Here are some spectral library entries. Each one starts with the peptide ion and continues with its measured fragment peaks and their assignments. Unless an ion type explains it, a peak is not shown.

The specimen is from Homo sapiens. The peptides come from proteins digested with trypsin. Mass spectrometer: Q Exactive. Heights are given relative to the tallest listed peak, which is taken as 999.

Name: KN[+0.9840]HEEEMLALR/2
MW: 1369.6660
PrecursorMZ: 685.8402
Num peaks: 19
175.119 85 y1+
225.098 31 internal N[+0.9840]H-CO
226.118 30 b2-H2O+
244.128 23 b2+
253.093 15 internal N[+0.9840]H
267.109 12 internal HE
288.202 11 y2+
381.189 17 b3+
603.363 35 y5+
715.378 18 y6-NH3+
732.406 53 y6+
861.447 133 y7+
972.477 26 y8-H2O+
990.489 303 y8+
1127.548 780 y9+
1224.568 101 y10-H2O+
1225.543 16 y10-NH3+
1242.572 254 y10+
1370.668 999 p+
ID confidence: almost certain

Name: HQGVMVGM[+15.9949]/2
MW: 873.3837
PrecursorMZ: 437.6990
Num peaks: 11
159.076 831 y2-CH4SO+
166.053 769 y1+
223.074 999 y2+
266.124 320 b2+
268.129 239 b5-H2O++
304.130 353 y3-H2O+
322.143 198 y3+
422.211 451 b4+
553.255 816 b5+
652.323 308 b6+
709.338 142 b7+
ID confidence: almost certain